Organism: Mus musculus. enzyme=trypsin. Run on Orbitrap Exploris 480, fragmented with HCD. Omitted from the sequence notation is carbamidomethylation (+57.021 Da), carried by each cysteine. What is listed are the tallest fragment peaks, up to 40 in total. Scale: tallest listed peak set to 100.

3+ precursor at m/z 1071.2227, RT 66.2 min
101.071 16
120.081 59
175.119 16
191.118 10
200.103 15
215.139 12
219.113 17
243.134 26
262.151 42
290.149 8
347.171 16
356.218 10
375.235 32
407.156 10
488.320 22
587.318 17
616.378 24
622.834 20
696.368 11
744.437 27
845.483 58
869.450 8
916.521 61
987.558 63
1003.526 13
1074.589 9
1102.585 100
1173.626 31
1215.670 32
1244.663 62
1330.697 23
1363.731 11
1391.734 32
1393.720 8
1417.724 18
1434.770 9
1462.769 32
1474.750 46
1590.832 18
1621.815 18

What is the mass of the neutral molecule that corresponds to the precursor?
A neutral mass of 3210.646 Da follows from (m/z − 1.00728) × 3.

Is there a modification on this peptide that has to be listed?
No reportable modification.

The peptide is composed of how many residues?
It contains 29 residues.

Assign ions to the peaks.
101.071 -> imm Q | 120.081 -> imm F | 175.119 -> y1 | 191.118 -> internal AF-CO | 200.103 -> internal AQ | 215.139 -> a2 | 219.113 -> internal AF | 243.134 -> b2 | 262.151 -> y2 | 290.149 -> internal AAF | 347.171 -> internal FAQ | 356.218 -> b3 | 375.235 -> y3 | 407.156 -> internal FGSD | 488.320 -> y4 | 587.318 -> b10^2+ | 616.378 -> y5 | 622.834 -> b11^2+ | 696.368 -> b12^2+ | 744.437 -> y6 | 845.483 -> y7 | 869.450 -> b15^2+ | 916.521 -> y8 | 987.558 -> y9 | 1003.526 -> b8 | 1074.589 -> a9 | 1102.585 -> b9 | 1173.626 -> b10 | 1215.670 -> y11 | 1244.663 -> b11 | 1330.697 -> y12 | 1363.731 -> a12 | 1391.734 -> b12 | 1417.724 -> y13 | 1434.770 -> a13 | 1462.769 -> b13 | 1474.750 -> y14 | 1590.832 -> b14 | 1621.815 -> y15

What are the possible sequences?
{"LELAQYREVAAFAQFGSDLDAATQQLLSR": "99%"}